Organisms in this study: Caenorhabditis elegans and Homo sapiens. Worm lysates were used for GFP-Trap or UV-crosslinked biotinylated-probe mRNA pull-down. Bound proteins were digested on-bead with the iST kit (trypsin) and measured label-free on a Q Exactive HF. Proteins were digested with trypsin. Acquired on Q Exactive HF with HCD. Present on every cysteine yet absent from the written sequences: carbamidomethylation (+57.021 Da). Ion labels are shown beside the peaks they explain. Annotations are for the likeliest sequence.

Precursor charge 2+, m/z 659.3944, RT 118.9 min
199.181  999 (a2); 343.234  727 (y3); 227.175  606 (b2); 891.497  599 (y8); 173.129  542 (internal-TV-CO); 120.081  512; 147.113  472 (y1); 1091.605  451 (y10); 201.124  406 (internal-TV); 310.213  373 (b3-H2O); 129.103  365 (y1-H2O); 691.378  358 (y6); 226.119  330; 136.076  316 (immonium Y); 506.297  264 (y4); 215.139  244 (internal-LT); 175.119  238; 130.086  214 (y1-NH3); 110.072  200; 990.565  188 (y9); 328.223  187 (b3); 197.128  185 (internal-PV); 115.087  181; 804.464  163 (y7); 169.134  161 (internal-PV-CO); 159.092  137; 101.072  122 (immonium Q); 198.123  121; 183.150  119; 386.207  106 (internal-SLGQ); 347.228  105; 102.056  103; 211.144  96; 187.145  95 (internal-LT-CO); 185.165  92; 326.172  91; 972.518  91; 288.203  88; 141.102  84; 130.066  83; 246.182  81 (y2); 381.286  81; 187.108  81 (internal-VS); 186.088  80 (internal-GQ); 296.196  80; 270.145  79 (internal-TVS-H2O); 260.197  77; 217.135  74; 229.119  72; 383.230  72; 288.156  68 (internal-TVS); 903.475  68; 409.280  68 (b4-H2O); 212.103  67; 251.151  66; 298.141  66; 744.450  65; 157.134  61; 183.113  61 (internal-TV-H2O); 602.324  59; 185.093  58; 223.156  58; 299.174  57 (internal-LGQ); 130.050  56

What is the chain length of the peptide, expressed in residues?
Residue count: 12.

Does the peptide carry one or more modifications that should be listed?
None to report.

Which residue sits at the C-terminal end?
K (lysine).

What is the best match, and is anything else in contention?
ILTVSLGQYPVK
Confidence: 0.99

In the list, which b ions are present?
b2 and b3.